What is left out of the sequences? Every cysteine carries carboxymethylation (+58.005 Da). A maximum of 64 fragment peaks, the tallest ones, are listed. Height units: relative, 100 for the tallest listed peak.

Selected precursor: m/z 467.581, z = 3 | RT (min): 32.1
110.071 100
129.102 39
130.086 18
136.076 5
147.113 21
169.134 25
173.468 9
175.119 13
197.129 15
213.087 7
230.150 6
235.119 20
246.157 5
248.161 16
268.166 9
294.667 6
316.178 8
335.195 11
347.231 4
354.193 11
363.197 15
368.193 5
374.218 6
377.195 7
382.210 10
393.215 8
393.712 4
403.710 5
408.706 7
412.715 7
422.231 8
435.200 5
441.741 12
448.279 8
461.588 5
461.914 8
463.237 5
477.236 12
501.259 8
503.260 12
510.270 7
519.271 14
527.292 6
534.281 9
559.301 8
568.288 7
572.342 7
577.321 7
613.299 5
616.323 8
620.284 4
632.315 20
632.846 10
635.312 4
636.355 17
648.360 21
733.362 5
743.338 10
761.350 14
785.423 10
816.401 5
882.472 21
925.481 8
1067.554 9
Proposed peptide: HPVANPHAEISTK
Confidence in the match: near certain
Share of listed intensity explained: 65%; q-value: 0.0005; Taxon: Homo sapiens; Observed mass: 1399.721 Da; Termini: one end was not made by the enzyme; Residues whose order the peaks leave open: H1-P2, A4-N5
Matched peaks:
| m/z | ion |
|---|---|
| 110.071 | imm H |
| 129.102 | y1-H2O |
| 130.086 | y1-NH3 |
| 147.113 | y1 |
| 169.134 | int PV-CO |
| 197.129 | int PV |
| 230.150 | y2-H2O |
| 235.119 | b2 |
| 248.161 | y2 |
| 268.166 | int PVA |
| 316.178 | b3-H2O |
| 335.195 | y3 |
| 368.193 | b7-H2O^2 |
| 377.195 | b7^2 |
| 382.210 | int PVAN |
| 393.215 | y7^2 |
| 403.710 | b8-H2O^2 |
| 412.715 | b8^2 |
| 435.200 | int PHAE |
| 441.741 | y8^2 |
| 448.279 | y4 |
| 477.236 | b9^2 |
| 501.259 | b5-H2O |
| 519.271 | b5 |
| 534.281 | y10^2 |
| 568.288 | b11-H2O^2 |
| 577.321 | y5 |
| 616.323 | b6 |
| 648.360 | y6 |
| 785.423 | y7 |
| 882.472 | y8 |
| 1067.554 | y10 |

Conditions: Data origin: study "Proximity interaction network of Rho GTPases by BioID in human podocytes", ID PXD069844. Derived from Homo sapiens. Sample conditions: material: immortalized podocytes, streptavidin pulldown; treatment: BioID bait Rac1; genotype: nucleotide-free mutant. Digestion was done with trypsin. MS/MS acquired on Orbitrap Fusion.